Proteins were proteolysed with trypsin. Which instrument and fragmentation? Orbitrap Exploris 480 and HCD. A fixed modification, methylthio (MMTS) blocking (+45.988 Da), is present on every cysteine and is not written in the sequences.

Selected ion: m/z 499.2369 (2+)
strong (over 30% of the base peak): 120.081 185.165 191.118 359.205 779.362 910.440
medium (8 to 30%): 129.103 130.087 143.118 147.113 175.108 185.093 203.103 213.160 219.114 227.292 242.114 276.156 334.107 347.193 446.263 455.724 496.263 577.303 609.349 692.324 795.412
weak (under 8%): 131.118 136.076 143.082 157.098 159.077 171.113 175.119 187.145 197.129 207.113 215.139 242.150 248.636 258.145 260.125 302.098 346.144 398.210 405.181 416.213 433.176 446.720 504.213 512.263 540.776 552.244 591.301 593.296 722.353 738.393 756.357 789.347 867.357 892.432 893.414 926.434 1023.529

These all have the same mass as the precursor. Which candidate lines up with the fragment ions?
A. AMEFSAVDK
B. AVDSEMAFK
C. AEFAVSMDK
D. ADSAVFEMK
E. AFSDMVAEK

Answer: E
Series b and y, matched ions: 2 for A, 5 for B, 2 for C, 2 for D and 9 for E.

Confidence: 99%
Peaks accounted for: 147.11: y1; 276.16: y2; 347.19: y3; 446.26: y4; 577.30: y5; 692.32: y6; 779.36: y7; 926.43: y8; 219.11: b2; 129.10: y1-18; 130.09: y1-17; 258.15: y2-18; 191.12: a2; 143.12: int(VA-28); 171.11: int(VA); 334.11: int(SDM); 346.14: int(DMV); 433.18: int(SDMV); 120.08: immonium F